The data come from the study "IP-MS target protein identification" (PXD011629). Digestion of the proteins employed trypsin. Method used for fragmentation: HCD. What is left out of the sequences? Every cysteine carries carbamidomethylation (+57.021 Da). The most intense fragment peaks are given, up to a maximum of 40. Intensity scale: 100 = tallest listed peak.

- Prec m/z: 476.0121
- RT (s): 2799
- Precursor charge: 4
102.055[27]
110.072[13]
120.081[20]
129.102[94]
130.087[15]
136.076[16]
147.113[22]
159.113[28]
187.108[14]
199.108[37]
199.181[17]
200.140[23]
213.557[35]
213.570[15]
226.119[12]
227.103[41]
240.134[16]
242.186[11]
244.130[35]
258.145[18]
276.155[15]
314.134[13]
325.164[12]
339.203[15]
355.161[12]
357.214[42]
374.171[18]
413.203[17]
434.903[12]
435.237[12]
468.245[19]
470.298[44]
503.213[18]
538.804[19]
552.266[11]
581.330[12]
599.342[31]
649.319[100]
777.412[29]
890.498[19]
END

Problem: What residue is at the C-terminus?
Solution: Lysine [K].

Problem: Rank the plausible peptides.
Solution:
1. KDLLEPESVIKPFEEK, confident

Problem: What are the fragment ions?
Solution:
649.32	y(5)
129.10	y(1)-H2O
470.30	b(4)
357.21	b(3)
227.10	b(2)-NH3
244.13	b(2)
599.34	b(5)
777.41	y(6)
159.11	internal SV-CO
102.06	Imm-E
147.11	y(1)
120.08	Imm-F
890.50	y(7)
538.80	y(9)++
503.21	internal PFEE
374.17	internal PFE
258.15	y(2)-H2O
413.20	internal PESV
130.09	y(1)-NH3
339.20	b(3)-H2O
276.16	y(2)
187.11	internal SV
314.13	internal PES
581.33	b(5)-H2O
435.24	y(11)+++ iso1
226.12	b(2)-H2O
325.16	y(5)++
434.90	y(11)+++
552.27	y(4)
242.19	internal IK